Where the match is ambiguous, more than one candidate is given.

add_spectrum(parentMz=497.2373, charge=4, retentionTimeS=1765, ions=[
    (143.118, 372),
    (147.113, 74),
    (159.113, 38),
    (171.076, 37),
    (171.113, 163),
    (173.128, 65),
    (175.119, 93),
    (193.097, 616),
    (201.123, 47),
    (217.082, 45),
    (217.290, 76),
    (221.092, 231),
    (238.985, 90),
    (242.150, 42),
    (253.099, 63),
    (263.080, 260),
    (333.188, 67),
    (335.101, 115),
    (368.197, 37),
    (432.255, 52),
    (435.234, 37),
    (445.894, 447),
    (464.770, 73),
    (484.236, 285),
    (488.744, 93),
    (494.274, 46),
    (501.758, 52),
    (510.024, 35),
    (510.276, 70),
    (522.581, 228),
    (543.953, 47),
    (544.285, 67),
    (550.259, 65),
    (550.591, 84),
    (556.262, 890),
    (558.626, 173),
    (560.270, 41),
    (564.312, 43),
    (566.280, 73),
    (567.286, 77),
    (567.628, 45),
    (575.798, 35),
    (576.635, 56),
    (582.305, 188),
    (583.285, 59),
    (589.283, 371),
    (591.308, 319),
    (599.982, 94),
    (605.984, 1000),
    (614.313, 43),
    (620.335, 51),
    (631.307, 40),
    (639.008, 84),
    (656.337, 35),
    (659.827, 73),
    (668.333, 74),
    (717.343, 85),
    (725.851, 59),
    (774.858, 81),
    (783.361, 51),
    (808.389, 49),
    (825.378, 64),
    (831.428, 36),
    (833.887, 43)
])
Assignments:
- 173.128: int VT-CO
- 175.119: y1
- 193.097: a2
- 201.123: int VT
- 217.082: int TD
- 221.092: b2
- 368.197: y6++
- 435.234: y3
- 445.894: y12+++
- 484.236: y13+++
- 522.581: y14+++
- 550.259: b16+++
- 550.591: b16+++ M+1
- 556.262: y15+++
- 567.286: y10-NH3++
- 575.798: y10++
- 589.283: y16+++
- 659.827: y12-NH3++
- 668.333: y12++
- 717.343: y13-NH3++
- 725.851: y13++
- 774.858: y14-NH3++
- 783.361: y14++
- 825.378: y15-NH3++
- 833.887: y15++
Best candidate: GYVTDDGQGMGR(+14.02)GSRPYR (medium); or GYVTDDGQGMGRGSR(+14.02)PYR (very low)
The fragments leave the site open.
Observed mass: 1984.920 Da

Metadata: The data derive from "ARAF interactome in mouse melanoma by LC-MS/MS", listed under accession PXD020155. Sampled organism(s): Mus musculus. Experimental condition: strain: NRAS-mutated mouse melanoma cells; material: cultured melanoma cells; medium: HAM F-12 with 10% fetal bovine serum; extract: anti-ARAF immunoprecipitation, on-bead tryptic digest. Proteolysis: trypsin. MS instrument: Q Exactive HF-X | fragmentation: HCD.